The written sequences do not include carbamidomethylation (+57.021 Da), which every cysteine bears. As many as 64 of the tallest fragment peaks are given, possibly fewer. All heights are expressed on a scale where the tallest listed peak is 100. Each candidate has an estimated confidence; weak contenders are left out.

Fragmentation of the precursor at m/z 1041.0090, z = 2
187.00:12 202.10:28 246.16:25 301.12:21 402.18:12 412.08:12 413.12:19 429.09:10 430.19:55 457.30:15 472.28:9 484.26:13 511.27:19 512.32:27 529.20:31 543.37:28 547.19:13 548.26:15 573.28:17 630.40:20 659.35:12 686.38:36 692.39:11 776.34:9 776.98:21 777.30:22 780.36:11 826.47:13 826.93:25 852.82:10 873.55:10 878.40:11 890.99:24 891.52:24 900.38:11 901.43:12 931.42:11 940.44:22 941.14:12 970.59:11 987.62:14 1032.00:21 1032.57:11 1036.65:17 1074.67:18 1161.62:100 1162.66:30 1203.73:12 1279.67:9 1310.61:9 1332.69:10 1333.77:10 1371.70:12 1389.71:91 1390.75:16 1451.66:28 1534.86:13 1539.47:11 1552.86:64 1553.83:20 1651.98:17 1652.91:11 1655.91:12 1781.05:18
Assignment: SNVEVYGEESNKDSPSIVK (0.99)
Elemental formula: C88H141N23O35; Calculated mass: 2079.9960 Da; Bonds covered: 13 of 18; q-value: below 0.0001; Order taken from the database: S1-N2, K12-D13, P15-I17, V18-K19
Annotated peaks: 246.16: y(2), 543.37: y(5), 630.40: y(6), 873.55: y(8), 987.62: y(9), 1074.67: y(10), 1203.73: y(11), 1332.69: y(12), 1389.71: y(13), 1552.86: y(14), 776.98: y(14)++, 1651.98: y(15), 826.47: y(15)++, 890.99: y(16)++, 940.44: y(17)++, 202.10: b(2), 301.12: b(3), 430.19: b(4), 529.20: b(5), 692.39: b(6), 878.40: b(8), 1451.66: b(13), 1371.70: y(13)-H2O, 686.38: y(13)-H2O++, 413.12: b(4)-NH3, 511.27: b(5)-H2O, 512.32: b(5)-NH3, 402.18: a(4), 1032.00: prec-H2O++, 1390.75: y(13) 13C, 1553.83: y(14) 13C, 1652.91: y(15) 13C

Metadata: Origin (species): Nitrosopumilus maritimus SCM1. Experimental condition: strain: SCM1; material: whole cells; medium: trace metal clean medium with 1 mM ammonia. Proteins were proteolysed with trypsin. Tandem mass spectra were obtained on Orbitrap Fusion. Fragment masses are of low resolution, good to about 0.5 m/z.